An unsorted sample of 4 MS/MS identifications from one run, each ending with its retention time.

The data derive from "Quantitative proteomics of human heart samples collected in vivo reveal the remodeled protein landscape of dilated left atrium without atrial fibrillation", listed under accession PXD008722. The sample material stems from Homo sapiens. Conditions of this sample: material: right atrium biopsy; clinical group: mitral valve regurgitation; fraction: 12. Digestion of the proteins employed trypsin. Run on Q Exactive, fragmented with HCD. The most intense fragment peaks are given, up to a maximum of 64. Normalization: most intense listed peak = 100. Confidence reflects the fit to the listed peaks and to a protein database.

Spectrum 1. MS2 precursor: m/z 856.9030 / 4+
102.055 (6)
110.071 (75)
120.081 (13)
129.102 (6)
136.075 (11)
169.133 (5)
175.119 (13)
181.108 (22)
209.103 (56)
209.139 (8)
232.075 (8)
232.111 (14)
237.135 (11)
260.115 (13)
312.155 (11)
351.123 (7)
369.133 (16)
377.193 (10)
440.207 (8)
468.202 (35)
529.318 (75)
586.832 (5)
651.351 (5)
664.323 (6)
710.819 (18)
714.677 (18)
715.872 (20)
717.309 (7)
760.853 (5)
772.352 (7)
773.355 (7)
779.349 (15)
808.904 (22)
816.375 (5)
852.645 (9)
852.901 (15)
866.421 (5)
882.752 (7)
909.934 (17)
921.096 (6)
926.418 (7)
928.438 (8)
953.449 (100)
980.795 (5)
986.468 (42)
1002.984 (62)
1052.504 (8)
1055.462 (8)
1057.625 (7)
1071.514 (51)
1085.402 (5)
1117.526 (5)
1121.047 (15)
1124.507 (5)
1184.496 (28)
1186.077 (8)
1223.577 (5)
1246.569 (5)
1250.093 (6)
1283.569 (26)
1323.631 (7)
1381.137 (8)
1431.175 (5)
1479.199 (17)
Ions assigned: y17++ = 953.449 | y9++ = 529.318 | Imm-H = 110.071 | y18++ = 1002.984 | b2 = 209.103 | y19++ = 1071.514 | y26+++ = 986.468 | b4 = 468.202 | b10 = 1184.496 | b11 = 1283.569 | y14++ = 808.904 | a2 = 181.108 | y12++ = 715.872 | b12++ = 710.819 | y19+++ = 714.677 | y16++ = 909.934 | y26++ = 1479.199 | b3 = 369.133 | b7 = 779.349 | precursor-NH3++++ 13C = 852.901 | y20++ = 1121.047 | y1 = 175.119 | Imm-F = 120.081 | int(VH) = 237.135 | int(PVD) = 312.155 | precursor-NH3++++ = 852.645 | int(VH-CO) = 209.139 | y24++ = 1381.137 | b9 = 1055.462 | int(AC(+57.02)) = 232.075 | a4 = 440.207 | y23++ = 1323.631 | b8 = 926.418 | b3-H2O = 351.123 | y23+++ = 882.752 | y9 = 1057.625 | int(PVDFEE) = 717.309 | Imm-E = 102.055 | b6 = 664.323 | y24+++ = 921.096 | y22++ = 1250.093 | y10++ = 586.832 | y15++ = 866.421 | y11++ = 651.351
Top candidate: HAC(+57.02)VPVDFEEVHVSSN(+0.98)ADEEDIRNAIMAIR
Estimated probability: 99%
Lower-ranked matches: none
Recorded at 53.8 min

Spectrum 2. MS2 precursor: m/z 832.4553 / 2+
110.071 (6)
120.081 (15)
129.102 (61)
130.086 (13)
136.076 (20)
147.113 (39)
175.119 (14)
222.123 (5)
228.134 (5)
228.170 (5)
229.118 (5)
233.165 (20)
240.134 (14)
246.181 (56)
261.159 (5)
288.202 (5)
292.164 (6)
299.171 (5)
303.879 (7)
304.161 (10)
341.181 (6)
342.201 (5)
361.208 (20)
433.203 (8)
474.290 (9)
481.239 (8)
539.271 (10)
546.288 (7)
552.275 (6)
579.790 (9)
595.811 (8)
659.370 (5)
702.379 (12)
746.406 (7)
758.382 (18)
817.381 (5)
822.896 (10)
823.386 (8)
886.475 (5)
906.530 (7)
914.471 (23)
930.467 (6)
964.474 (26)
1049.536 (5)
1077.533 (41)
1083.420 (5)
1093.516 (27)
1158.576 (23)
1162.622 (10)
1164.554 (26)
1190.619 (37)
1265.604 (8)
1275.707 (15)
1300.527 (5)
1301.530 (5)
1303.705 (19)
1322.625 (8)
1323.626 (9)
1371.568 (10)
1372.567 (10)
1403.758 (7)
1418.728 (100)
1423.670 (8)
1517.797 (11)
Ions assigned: b12 = 1418.728 | y1-H2O = 129.102 | y2 = 246.181 | b9 = 1077.533 | y1 = 147.113 | b10 = 1190.619 | b8 = 914.471 | a2 = 233.165 | Imm-Y = 136.076 | y3 = 361.208 | b11 = 1303.705 | b6 = 758.382 | Imm-F = 120.081 | a11 = 1275.707 | y1-NH3 = 130.086 | y12++ = 702.379 | b13 = 1517.797 | a10 = 1162.622 | b9++ = 539.271 | y4 = 474.290 | b10++ = 595.811 | y8 = 906.530 | y12 = 1403.758 | int(LID) = 342.201 | y2-H2O = 228.170 | int(ID) = 229.118 | a8 = 886.475 | a9 = 1049.536 | b2 = 261.159
Top candidate: FIPREN(+0.98)GVYLIDVK
Estimated probability: 95%
Lower-ranked matches: none
Recorded at 47.3 min

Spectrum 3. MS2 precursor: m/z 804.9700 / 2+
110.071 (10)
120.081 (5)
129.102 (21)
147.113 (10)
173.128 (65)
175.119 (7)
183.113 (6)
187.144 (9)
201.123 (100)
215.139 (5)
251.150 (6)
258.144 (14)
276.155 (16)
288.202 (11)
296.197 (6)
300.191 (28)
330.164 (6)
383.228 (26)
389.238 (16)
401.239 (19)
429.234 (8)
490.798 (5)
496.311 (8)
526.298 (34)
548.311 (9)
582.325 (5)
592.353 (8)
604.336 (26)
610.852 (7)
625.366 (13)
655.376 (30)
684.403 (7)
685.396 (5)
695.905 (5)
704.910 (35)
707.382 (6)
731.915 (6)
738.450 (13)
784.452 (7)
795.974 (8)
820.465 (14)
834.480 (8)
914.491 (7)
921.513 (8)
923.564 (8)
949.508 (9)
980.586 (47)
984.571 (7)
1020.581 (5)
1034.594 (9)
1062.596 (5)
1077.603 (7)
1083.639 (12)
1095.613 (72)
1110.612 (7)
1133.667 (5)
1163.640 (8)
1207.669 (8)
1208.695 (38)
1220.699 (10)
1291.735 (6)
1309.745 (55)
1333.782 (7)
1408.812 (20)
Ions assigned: b2 = 201.123 | y10 = 1095.613 | a2 = 173.128 | y12 = 1309.745 | y9 = 980.586 | y11 = 1208.695 | y13++ = 704.910 | y4 = 526.298 | y12++ = 655.376 | b3 = 300.191 | b4-H2O = 383.228 | y1-H2O = 129.102 | y13 = 1408.812 | b4 = 401.239 | y3 = 389.238 | y2 = 276.155 | y2-H2O = 258.144 | y6 = 738.450 | y5 = 625.366 | b11 = 1083.639 | Imm-H = 110.071 | y1 = 147.113 | b12 = 1220.699 | y10++ = 548.311 | int(TL-CO) = 187.144 | y8 = 923.564 | int(VTLD) = 429.234 | b5-H2O = 496.311 | b12++ = 610.852 | b13 = 1333.782 | y10-H2O = 1077.603 | b10 = 984.571 | int(HL) = 251.150 | b14++ = 731.915 | y12-H2O = 1291.735 | int(TLD) = 330.164 | b2-H2O = 183.113 | y13-H2O++ = 695.905 | y9++ = 490.798 | int(TL) = 215.139
Top candidate: SIVTLDGGKLVHLQ(+0.98)K
Estimated probability: 99%
Lower-ranked matches: none
Recorded at 40.3 min

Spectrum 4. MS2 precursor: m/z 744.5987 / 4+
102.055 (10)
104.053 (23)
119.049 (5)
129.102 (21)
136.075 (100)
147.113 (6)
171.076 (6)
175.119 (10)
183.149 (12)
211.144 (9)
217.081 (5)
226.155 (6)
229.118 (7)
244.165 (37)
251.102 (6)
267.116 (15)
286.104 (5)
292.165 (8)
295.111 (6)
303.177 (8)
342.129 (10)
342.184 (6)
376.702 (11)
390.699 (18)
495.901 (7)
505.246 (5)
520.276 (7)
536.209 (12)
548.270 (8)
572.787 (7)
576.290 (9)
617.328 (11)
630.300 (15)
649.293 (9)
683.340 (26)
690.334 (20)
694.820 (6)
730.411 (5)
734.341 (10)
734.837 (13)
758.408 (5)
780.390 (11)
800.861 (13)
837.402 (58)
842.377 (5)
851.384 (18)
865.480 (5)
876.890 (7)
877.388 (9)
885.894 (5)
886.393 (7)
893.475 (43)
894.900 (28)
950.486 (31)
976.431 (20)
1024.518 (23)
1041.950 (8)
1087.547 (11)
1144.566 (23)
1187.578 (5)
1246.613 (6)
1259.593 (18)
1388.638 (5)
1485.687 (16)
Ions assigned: Imm-Y = 136.075 | y6 = 837.402 | b7 = 893.475 | y7 = 950.486 | y15++ = 894.900 | b5 = 683.340 | Imm-M = 104.053 | b8 = 1024.518 | y9 = 1144.566 | y5 = 690.334 | y16++ = 976.431 | y14++ = 851.384 | y10 = 1259.593 | b6++ = 390.699 | y12 = 1485.687 | y10++ = 630.300 | int(MY-CO) = 267.116 | y13++ = 800.861 | y12-NH3++ = 734.837 | int(PEN(+0.98)GH) = 536.209 | int(PI-CO) = 183.149 | b6 = 780.390 | y8 = 1087.547 | y1 = 175.119 | int(DPE) = 342.129 | Imm-E = 102.055 | y12-H2O++ = 734.341 | int(PI) = 211.144 | y4 = 576.290 | int(PEN(+0.98)GHI) = 649.293 | y2 = 303.177 | y17++ = 1041.950 | b2 = 292.165 | int(VE) = 229.118 | b4 = 520.276 | y9++ = 572.787 | y15-NH3++ = 886.393 | y12+++ = 495.901 | y11++ = 694.820 | int(YS) = 251.102 | int(MY) = 295.111 | int(PIM) = 342.184 | y15-H2O++ = 885.894 | a7 = 865.480 | y11 = 1388.638 | int(TD) = 217.081 | int(YPIM) = 505.246 | y14-H2O++ = 842.377 | b9 = 1187.578
Top candidate: YKVEYPIMYSTDPEN(+0.98)GHIFNC(+57.02)IQR
Estimated probability: 99%
Lower-ranked matches: none
Recorded at 51.9 min